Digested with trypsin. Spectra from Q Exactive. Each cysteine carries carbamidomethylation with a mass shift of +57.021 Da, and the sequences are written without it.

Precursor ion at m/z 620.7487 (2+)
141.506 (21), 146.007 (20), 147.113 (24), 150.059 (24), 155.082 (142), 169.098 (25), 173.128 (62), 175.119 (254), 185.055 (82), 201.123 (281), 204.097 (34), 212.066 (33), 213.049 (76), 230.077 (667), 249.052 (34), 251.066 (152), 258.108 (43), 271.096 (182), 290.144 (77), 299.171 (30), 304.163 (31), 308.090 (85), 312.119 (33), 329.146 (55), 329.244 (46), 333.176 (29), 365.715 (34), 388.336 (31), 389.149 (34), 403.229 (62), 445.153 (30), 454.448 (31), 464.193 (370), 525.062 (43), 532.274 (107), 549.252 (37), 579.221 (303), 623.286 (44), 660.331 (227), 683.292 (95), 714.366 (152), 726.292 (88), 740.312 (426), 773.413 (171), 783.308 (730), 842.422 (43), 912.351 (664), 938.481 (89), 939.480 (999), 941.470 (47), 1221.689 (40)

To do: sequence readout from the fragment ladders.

With a charge of 2+, the precursor at m/z 620.7487 amounts to 1239.483 Da as a neutral molecule.

The y series goes from the C-terminus, and its starting value is water plus a proton (19.018):
y1 175.119: +156.101 = R
y2 304.163: +129.044 = E
y3 464.193: +160.030 = C(+57.02)
y4 579.221: +115.028 = perhaps D
y5 726.292: +147.071 = F
y6 783.308: +57.016 = G
y7 912.351: +129.043 = E
Intact peptide (MH+) less the final y ion: 328.14 = residues not identified by this step

The b-ion series, read from the N-terminus, with a start of 1.007 (one proton):
b2 230.077: +229.070 = a gap, perhaps D + N
b3 329.146: +99.069 = V

Combined: (229.070 Da)VEGF(115.028 Da)CER. These steps give only the mass of each gap.

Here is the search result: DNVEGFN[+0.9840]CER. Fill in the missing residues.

229.070 Da is DN, whose residues add up to 229.070.
115.028 Da is N[+0.9840], whose residues add up to 115.027.
The whole peptide comes to 1239.483 Da, against 1239.483 measured.

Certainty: 99%
Fragment matches:
175.119  y1 +R
304.163  y2 +E
464.193  y3 +C
579.221  y4 +N[+0.9840]
726.292  y5 +F
783.308  y6 +G
912.351  y7 +E
230.077  b2 +DN
329.146  b3 +V
212.066  b2-H2O
213.049  b2-NH3
312.119  b3-NH3